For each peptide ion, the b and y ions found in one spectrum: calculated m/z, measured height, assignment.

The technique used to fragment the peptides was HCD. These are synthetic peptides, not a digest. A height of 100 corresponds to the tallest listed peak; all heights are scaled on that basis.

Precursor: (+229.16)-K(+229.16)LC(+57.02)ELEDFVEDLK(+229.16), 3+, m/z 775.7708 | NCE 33
m=294.218 h=4 "b1(2+)"
m=350.760 h=4 "b2(2+)"
m=376.276 h=24 "y1"
m=430.775 h=6 "b3(2+)"
m=489.360 h=39 "y2"
m=495.296 h=30 "b4(2+)"
m=551.838 h=19 "b5(2+)"
m=587.428 h=2 "b1"
m=604.387 h=20 "y3"
m=616.360 h=29 "b6(2+)"
m=673.873 h=100 "b7(2+)"
m=733.429 h=34 "y4"
m=747.407 h=39 "b8(2+)"
m=796.942 h=18 "b9(2+)"
m=832.498 h=10 "y5"
m=861.463 h=6 "b10(2+)"
m=918.976 h=13 "b11(2+)"
m=975.518 h=2 "b12(2+)"
m=979.566 h=7 "y6"
m=989.585 h=1 "b4"
m=1094.593 h=3 "y7"
m=1223.636 h=2 "y8"

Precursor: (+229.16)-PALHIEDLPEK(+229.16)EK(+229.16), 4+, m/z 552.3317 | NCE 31
m=324.705 h=45 "b4(2+)"
m=363.562 h=2 "y5(3+)"
m=376.276 h=15 "y1"
m=381.247 h=5 "b5(2+)"
m=398.260 h=38 "b2"
m=431.792 h=11 "y3(2+)"
m=445.768 h=6 "b6(2+)"
m=496.313 h=7 "y4(2+)"
m=503.282 h=24 "b7(2+)"
m=505.318 h=6 "y2"
m=511.344 h=100 "b3"
m=544.839 h=63 "y5(2+)"

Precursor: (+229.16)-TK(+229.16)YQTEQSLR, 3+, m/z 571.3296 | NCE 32
m=175.119 h=98 "y1"
m=288.203 h=9 "y2"
m=331.218 h=7 "b1"
m=344.742 h=19 "b2(2+)"
m=426.273 h=14 "b3(2+)"
m=490.302 h=44 "b4(2+)"
m=503.294 h=32 "y4"
m=540.826 h=25 "b5(2+)"
m=605.348 h=73 "b6(2+)"
m=632.336 h=12 "y5"
m=669.377 h=62 "b7(2+)"
m=691.385 h=24 "y9(2+)"
m=712.893 h=100 "b8(2+)"
m=733.384 h=29 "y6"
m=769.435 h=46 "b9(2+)"
m=861.442 h=16 "y7"
m=1024.506 h=14 "y8"

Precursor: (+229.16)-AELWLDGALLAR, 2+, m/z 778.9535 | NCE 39
m=175.119 h=44 "y1"
m=246.156 h=6 "y2"
m=301.207 h=20 "b1"
m=359.240 h=6 "y3"
m=430.250 h=46 "b2"
m=543.334 h=37 "b3"
m=600.383 h=100 "y6"
m=715.410 h=9 "y7"
m=729.413 h=28 "b4"
m=828.494 h=14 "y8"
m=842.497 h=8 "b5"
m=957.524 h=21 "b6"
m=1014.546 h=29 "b7"
m=1085.583 h=22 "b8"
m=1127.657 h=13 "y10"
m=1198.667 h=12 "b9"
m=1256.700 h=11 "y11"
m=1382.788 h=9 "b11"

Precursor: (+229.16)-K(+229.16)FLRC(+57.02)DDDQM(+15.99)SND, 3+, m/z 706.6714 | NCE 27
m=134.045 h=3 "y1"
m=248.088 h=24 "y2"
m=294.218 h=5 "b1(2+)"
m=335.120 h=16 "y3"
m=367.752 h=3 "b2(2+)"
m=424.294 h=3 "b3(2+)"
m=482.155 h=6 "y4"
m=502.344 h=5 "b4(2+)"
m=582.360 h=2 "b5(2+)"
m=587.428 h=1 "b1"
m=610.214 h=8 "y5"
m=639.873 h=35 "b6(2+)"
m=697.387 h=53 "b7(2+)"
m=725.241 h=2 "y6"
m=754.900 h=100 "b8(2+)"
m=818.930 h=58 "b9(2+)"
m=892.447 h=40 "b10(2+)"
m=935.963 h=20 "b11(2+)"

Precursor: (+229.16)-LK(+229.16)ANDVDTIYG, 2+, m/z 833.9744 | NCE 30
m=239.103 h=10 "y2"
m=343.254 h=2 "b1"
m=500.813 h=34 "b5(2+)"
m=550.347 h=8 "b6(2+)"
m=607.861 h=70 "b7(2+)"
m=658.385 h=100 "b8(2+)"
m=700.512 h=2 "b2"
m=714.927 h=52 "b9(2+)"
m=796.458 h=13 "b10(2+)"
m=1000.619 h=4 "b5"
m=1099.688 h=2 "b6"
m=1214.714 h=4 "b7"
m=1315.762 h=4 "b8"
m=1428.846 h=1 "b9"

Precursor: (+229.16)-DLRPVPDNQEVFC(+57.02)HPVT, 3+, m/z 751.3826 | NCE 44
m=110.071 h=100 "imm H"
m=219.134 h=4 "y2"
m=307.695 h=2 "b3(2+)"
m=316.187 h=10 "y3"
m=345.197 h=24 "b1"
m=405.755 h=9 "b5(2+)"
m=454.282 h=1 "b6(2+)"
m=458.281 h=4 "b2"
m=511.795 h=42 "b7(2+)"
m=568.817 h=12 "b8(2+)"
m=614.382 h=4 "b3"
m=632.846 h=29 "b9(2+)"
m=697.367 h=75 "b10(2+)"
m=746.901 h=18 "b11(2+)"
m=810.503 h=3 "b5"
m=820.436 h=4 "b12(2+)"
m=1022.583 h=6 "b7"
m=1136.626 h=2 "b8"
m=1393.727 h=3 "b10"

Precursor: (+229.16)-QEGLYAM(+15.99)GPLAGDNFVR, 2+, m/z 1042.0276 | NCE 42
m=175.119 h=62 "y1"
m=274.187 h=9 "y2"
m=358.229 h=66 "b1"
m=421.256 h=9 "y3"
m=446.238 h=6 "y8(2+)"
m=487.271 h=47 "b2"
m=535.299 h=100 "y4"
m=544.293 h=66 "b3"
m=632.311 h=2 "y12(2+)"
m=650.326 h=6 "y5"
m=657.377 h=57 "b4"
m=707.347 h=7 "y6"
m=778.384 h=7 "y7"
m=820.440 h=34 "b5"
m=891.477 h=25 "b6"
m=988.521 h=8 "y9"
m=1045.542 h=17 "y10"
m=1095.534 h=2 "b8"

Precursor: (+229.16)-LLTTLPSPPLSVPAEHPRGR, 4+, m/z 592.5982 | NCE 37
m=175.119 h=8 "y1"
m=232.140 h=4 "y2"
m=311.680 h=10 "y5(2+)"
m=343.254 h=17 "b1"
m=439.246 h=23 "y12(3+)"
m=456.338 h=16 "b2"
m=460.246 h=37 "y8(2+)"
m=471.597 h=100 "y13(3+)"
m=485.294 h=5 "y4"
m=509.781 h=7 "y9(2+)"
m=553.297 h=42 "y10(2+)"
m=557.386 h=21 "b3"
m=609.839 h=31 "y11(2+)"
m=622.353 h=10 "y5"
m=658.365 h=72 "y12(2+)"
m=706.891 h=55 "y13(2+)"
m=750.408 h=16 "y14(2+)"
m=751.396 h=7 "y6"
m=771.518 h=42 "b5"
m=798.934 h=29 "y15(2+)"
m=919.486 h=18 "y8"
m=955.603 h=11 "b7"
m=1018.554 h=2 "y9"